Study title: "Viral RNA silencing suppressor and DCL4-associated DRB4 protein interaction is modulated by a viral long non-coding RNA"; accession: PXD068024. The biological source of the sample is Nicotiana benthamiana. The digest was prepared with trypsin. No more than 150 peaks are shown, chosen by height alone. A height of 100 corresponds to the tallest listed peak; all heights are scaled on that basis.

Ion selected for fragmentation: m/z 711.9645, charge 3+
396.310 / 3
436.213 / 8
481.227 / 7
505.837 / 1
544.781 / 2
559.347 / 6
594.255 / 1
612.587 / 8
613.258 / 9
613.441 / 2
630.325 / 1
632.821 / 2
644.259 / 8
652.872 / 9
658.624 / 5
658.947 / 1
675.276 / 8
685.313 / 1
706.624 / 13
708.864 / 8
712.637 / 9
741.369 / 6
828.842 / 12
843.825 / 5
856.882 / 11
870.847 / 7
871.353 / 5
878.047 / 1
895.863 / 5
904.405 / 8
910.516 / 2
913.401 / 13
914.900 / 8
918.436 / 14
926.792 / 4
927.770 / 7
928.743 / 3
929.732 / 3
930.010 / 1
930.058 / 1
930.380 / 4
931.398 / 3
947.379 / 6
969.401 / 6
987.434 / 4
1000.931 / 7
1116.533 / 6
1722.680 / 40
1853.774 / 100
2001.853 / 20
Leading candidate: KEEPKEESDDDM[+15.9949]GFSLFD (high, 90%)
Mods: oxidation on M12
Molecular formula: C90H132N20O38S
Mass error: -0.7 ppm
Matched intensity: 43%
Observed mass: 2132.872 Da
Residues whose order the peaks leave open: K1-E6, E7-D10, D11-M12, G13-F14
Annotated peaks:
481.227 y4
594.255 b10(2+)
685.313 y6
741.369 b6
870.847 b15(2+)
871.353 b15(2+) M+1
947.379 y8
1000.931 b17(2+)
1722.680 b15-H2O
1853.774 b16